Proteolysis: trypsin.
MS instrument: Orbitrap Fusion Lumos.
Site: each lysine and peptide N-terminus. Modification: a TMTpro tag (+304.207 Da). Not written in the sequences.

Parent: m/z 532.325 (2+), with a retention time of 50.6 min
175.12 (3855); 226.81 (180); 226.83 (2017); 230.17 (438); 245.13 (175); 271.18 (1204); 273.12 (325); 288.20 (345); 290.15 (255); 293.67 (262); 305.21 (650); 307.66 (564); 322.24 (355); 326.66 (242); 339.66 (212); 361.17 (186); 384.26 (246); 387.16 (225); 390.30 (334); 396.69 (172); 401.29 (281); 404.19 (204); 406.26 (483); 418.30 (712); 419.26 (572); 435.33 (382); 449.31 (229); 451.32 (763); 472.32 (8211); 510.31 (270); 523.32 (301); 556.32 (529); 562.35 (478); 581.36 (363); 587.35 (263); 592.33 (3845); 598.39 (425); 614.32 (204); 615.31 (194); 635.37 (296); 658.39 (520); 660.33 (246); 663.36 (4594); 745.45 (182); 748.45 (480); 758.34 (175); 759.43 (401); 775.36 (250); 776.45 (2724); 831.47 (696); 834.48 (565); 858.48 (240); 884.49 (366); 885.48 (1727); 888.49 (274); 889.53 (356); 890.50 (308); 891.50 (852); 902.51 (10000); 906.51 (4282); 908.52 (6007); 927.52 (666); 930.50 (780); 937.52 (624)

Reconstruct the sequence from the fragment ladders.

The precursor, m/z 532.325 with charge state 2+, has neutral mass 1062.635 Da.

y ions read from the C-terminal end; the starting point is water plus a proton (19.018):
y1 175.12: +156.10 = R
y2 288.20: +113.08 = L/I
y3 401.29: +113.09 = L/I
y4 472.32: +71.03 = A
y5 587.35: +115.03 = D
y6 658.39: +71.04 = A
The whole peptide (MH+) lies 405.25 above the last y ion, matching T with the terminal +304.21

b series read N-terminus first; origin at a proton (1.007):
b1 406.26: +405.25 = T with the terminal +304.21
b? 592.33: +186.07 = perhaps W, or A + D, or E + G (order unknown)
b? 663.36: +71.03 = A
b? 776.45: +113.09 = L/I
b? 889.53: +113.08 = L/I
The last b ion falls 156.10 short of MH+ minus water, which corresponds to R

Match = TADAILR, mass (calc.) = 1062.636 Da. Telling L from I takes more than these masses.

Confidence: confident
What each peak is:
175.12,y1
288.20,y2
401.29,y3
472.32,y4
587.35,y5
658.39,y6
406.26,b1
592.33,b3
663.36,b4
776.45,b5
889.53,b6
271.18,y2-17
384.26,y3-17
449.31,a2
635.37,a4
748.45,a5
523.32,p-18^2+
305.21,cleaved tag